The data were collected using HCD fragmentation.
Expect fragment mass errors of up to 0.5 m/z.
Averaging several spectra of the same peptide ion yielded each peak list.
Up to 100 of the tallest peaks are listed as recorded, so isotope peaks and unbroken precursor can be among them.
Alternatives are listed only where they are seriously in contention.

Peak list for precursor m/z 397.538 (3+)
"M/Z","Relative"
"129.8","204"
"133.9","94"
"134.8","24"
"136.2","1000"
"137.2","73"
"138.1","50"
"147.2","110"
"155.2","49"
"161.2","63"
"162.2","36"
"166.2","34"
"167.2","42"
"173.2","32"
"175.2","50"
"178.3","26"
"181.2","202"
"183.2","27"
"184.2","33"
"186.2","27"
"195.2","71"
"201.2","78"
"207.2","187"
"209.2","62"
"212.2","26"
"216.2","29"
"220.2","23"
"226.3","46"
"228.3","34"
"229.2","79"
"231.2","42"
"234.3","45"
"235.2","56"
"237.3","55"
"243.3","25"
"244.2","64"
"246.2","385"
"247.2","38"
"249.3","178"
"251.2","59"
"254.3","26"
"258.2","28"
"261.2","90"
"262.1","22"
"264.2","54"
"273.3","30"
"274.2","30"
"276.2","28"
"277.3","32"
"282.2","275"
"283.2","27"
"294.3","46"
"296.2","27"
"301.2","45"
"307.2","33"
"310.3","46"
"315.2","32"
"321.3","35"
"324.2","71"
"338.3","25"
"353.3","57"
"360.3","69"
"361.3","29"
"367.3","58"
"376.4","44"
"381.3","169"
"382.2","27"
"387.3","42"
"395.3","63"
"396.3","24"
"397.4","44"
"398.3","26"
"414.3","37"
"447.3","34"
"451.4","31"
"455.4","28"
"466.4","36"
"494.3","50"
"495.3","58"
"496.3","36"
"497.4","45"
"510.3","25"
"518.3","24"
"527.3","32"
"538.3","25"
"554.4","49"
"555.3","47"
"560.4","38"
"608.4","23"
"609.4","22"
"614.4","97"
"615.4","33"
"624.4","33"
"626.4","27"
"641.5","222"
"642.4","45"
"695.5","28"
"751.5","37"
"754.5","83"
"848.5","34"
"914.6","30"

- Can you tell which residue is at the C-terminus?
  K, that is, lysine.

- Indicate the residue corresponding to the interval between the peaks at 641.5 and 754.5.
  The two peaks differ by 113.0; this matches leucine or isoleucine (L/I), residue mass 113.1.

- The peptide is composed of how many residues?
  10 residues long.

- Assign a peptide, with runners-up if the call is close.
  LYC[Carbamidomethyl]ISGHVNK (99%)

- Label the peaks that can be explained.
  * 147.2 = y1
* 261.2 = y2
* 360.3 = y3
* 497.4 = y4
* 554.4 = y5
* 641.5 = y6
* 754.5 = y7
* 914.6 = y8
* 277.3 = b2
* 246.2 = y7-H2O^3
* 249.3 = a2 or y4^2
* 136.2 = imm Y
* 642.4 = y6 iso1

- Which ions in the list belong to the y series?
  y1, y2, y3, y4, y5, y6, y7 and y8.

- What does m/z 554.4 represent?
  m/z 554.4 corresponds to y5, i.e. the last 5 residues (GHVNK), charge 1+.

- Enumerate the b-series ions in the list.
  b2.